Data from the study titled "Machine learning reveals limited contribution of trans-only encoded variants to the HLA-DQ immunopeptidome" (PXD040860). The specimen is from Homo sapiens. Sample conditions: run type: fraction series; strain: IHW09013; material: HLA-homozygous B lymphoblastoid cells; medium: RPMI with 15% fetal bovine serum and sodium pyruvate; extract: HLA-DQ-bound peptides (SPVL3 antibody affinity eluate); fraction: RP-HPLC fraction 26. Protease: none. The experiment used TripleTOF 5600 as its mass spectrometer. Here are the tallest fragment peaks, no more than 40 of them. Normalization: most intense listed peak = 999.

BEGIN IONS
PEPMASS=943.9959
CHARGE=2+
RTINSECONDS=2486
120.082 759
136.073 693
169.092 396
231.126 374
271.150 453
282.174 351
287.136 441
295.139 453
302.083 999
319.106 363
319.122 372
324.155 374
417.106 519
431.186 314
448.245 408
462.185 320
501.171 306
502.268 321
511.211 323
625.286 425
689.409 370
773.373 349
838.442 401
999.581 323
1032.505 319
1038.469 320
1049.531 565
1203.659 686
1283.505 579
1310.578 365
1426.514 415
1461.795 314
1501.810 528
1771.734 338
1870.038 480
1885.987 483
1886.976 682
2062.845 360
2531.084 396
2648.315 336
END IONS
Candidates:
#1 LPSQAFEYILYNKGIM | very likely, 90%
Precursor error: +6.6 ppm; Species: Homo sapiens; Neutral mass: 1885.977 Da
Ions assigned: imm(F) = 120.082; imm(Y) = 136.073; int(SQA) = 287.136; y4 = 448.245; int(AFEY) = 511.211; b7 = 773.373; y7 = 838.442; b9-NH3 = 1032.505; b9 = 1049.531; y12 = 1461.795; precursor = 1886.976